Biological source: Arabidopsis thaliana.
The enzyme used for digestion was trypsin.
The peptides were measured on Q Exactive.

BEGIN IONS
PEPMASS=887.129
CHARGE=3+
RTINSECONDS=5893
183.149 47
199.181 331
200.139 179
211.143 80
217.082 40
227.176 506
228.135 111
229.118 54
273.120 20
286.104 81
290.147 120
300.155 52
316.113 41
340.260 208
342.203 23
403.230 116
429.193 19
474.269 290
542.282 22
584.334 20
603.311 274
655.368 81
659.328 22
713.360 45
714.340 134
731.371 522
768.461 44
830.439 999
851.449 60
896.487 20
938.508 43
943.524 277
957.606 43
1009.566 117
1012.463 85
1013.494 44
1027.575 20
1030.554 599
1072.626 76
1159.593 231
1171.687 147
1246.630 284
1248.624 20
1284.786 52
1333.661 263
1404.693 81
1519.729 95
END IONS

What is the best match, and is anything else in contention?
ILLLDEATSALDASSESIVQEALDR - confident, 99%

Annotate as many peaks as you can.
290.15 (y2) | 403.23 (y3) | 474.27 (y4) | 603.31 (y5) | 731.37 (y6) | 830.44 (y7) | 943.52 (y8) | 1030.55 (y9) | 1159.59 (y10) | 1246.63 (y11) | 1333.66 (y12) | 1404.69 (y13) | 1519.73 (y14) | 227.18 (b2) | 340.26 (b3) | 1027.58 (b10) | 273.12 (y2-NH3) | 713.36 (y6-H2O) | 714.34 (y6-NH3) | 1009.57 (b10-H2O) | 199.18 (a2) | 200.14 (int(VQ-CO)) | 217.08 (int(SE)) | 228.14 (int(VQ)) | 229.12 (int(LD)) | 300.16 (int(ALD)) | 316.11 (int(DEA)) | 342.20 (int(LLD))

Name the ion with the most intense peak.
m/z 830.439 represents y7, namely the last 7 residues (VQEALDR), charge 1+.